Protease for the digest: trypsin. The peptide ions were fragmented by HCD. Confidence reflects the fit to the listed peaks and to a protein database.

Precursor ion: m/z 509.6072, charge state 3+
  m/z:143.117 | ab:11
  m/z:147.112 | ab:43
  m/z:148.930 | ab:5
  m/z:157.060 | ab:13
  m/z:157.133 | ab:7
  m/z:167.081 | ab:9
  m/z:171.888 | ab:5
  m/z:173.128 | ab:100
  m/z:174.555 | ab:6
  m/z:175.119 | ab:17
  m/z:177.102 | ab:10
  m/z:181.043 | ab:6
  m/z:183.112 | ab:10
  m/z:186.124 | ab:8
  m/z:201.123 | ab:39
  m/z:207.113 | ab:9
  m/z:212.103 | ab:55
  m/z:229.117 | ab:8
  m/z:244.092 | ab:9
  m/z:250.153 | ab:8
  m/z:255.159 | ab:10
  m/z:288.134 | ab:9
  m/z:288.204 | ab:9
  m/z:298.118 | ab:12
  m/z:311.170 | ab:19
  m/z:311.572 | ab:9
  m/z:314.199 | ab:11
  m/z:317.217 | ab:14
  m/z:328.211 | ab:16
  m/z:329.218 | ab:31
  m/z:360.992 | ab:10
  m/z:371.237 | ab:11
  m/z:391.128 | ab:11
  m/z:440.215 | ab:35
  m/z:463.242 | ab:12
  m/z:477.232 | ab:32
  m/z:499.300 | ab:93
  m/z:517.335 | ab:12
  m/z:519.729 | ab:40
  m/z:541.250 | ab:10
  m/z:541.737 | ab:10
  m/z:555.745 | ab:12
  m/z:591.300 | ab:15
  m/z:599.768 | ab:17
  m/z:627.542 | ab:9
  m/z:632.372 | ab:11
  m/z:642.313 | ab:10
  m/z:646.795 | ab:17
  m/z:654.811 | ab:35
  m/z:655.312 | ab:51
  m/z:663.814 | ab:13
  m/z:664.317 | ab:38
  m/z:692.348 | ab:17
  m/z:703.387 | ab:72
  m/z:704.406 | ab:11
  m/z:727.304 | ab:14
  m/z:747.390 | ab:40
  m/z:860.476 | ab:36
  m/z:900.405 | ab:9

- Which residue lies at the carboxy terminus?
  It is lysine (K).

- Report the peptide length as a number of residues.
  14 residues.

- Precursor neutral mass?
  A neutral mass of 1525.800 Da follows from (m/z − 1.00728) × 3.

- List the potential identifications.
  - LDPNVQLDDSIGIK (prob. 99%)

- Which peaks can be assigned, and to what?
  147.112	y1
201.123	a2
229.117	b2
317.217	y3
440.215	b4
517.335	y5
632.372	y6
747.390	y7
860.476	y8

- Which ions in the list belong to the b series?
  b2 and b4.

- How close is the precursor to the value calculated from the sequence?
  That is an error of +0.6 ppm, since the calculated m/z is 509.6069.

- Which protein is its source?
  Transcription termination/antitermination protein NusA (nusA, A0A150WBV4, Bdellovibrio bacteriovorus), residues 89 to 102.

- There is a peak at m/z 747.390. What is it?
  The ion y7 gives the peak at m/z 747.390; it corresponds to the last 7 residues (DDSIGIK), charge 1+.